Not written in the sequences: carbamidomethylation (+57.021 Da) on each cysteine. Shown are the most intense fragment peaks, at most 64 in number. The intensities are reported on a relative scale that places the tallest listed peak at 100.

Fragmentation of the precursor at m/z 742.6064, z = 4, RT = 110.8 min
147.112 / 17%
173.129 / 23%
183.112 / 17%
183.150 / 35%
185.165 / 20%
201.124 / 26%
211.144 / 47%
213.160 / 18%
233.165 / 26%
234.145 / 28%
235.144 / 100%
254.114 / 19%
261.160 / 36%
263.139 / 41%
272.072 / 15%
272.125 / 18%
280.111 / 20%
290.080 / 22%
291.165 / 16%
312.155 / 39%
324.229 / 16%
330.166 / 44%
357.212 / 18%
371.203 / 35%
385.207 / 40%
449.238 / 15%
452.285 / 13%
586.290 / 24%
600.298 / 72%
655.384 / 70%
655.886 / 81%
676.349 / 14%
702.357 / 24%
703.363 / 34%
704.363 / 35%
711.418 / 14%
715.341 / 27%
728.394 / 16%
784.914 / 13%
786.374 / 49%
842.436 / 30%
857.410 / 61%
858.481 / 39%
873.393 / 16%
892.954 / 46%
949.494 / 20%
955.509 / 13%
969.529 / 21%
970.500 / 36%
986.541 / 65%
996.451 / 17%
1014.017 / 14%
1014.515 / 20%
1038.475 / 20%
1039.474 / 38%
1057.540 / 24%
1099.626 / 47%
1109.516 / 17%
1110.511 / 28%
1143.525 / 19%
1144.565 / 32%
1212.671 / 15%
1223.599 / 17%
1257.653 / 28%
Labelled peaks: 147.11 -> y1+, 291.17 -> y3+, 600.30 -> y6+, 728.39 -> y7+, 842.44 -> y8+, 263.14 -> b2+, 235.14 -> a2+
Match: YVECFTGPNIMAMHTM(+15.99)LINKPPDSGK (confidence 40%) / YVECFTGPNIM(+15.99)AMHTMLINKPPDSGK (confidence 30%) / YVECFTGPNIMAM(+15.99)HTMLINKPPDSGK (confidence 25%)
From protein: Phytanoyl-CoA dioxygenase, peroxisomal (Phyh, P57093); Residues: 142-167
Further peaks fit a co-eluting peptide: SSPLIQFNLLHSK [z=2] - 234.15 -> y2+, 272.13 -> b3+, 371.20 -> y3+, 385.21 -> b4+, 711.42 -> y6+, 858.48 -> y7+, 986.54 -> y8+, 1099.63 -> y9+

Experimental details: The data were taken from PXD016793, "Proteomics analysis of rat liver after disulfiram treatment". Species: Rattus norvegicus. The proteins were cleaved with trypsin. Acquisition details: instrument Q Exactive, fragmentation HCD.